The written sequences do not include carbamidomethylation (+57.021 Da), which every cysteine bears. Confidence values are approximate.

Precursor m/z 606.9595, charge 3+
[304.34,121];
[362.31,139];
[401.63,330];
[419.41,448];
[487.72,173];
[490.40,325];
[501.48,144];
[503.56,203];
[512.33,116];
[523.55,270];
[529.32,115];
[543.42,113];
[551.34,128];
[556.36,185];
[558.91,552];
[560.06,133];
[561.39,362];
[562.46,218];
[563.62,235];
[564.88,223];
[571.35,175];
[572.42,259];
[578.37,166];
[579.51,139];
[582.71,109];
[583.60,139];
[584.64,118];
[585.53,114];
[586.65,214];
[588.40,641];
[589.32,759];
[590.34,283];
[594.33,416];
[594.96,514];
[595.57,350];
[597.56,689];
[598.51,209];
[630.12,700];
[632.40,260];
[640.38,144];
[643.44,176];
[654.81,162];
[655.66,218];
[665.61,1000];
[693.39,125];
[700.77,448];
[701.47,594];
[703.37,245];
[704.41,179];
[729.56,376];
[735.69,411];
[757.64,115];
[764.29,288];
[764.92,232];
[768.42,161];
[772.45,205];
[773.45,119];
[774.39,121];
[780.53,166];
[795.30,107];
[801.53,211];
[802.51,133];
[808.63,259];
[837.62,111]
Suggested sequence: LCTGEAAAEAAAAAAAGGTGK
Match confidence: 90%
Mods: only the fixed ones
Formula: C73H123N23O29S
Monoisotopic mass: 1817.8578 Da
Matched intensity: 35%
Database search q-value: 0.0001
Order taken from the database: L1-A7, A8-A14, G18-T19, G20-K21
Identified fragments:
* 362.31 = y4
* 419.41 = y5
* 490.40 = y6
* 523.55 = y13 2+ or b11 2+
* 543.42 = y7-H2O or b5-H2O
* 558.91 = y14 2+ or b12 2+
* 561.39 = y7
* 594.33 = b13 2+ or y15 2+
* 630.12 = y16 2+ or b14 2+
* 632.40 = y8 or b6
* 665.61 = b15 2+
* 700.77 = b16 2+
* 703.37 = b7
* 729.56 = b17 2+
* 774.39 = b8 or y10
* 808.63 = b19 2+

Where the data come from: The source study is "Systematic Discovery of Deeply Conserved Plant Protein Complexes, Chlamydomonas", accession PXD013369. Sampled organism(s): Chlamydomonas reinhardtii. The sample: run type: fraction series; material: whole cells; fraction: 50. Digest: trypsin. MS2 fragmentation method: CID. Fragment m/z values are accurate only to about 0.5.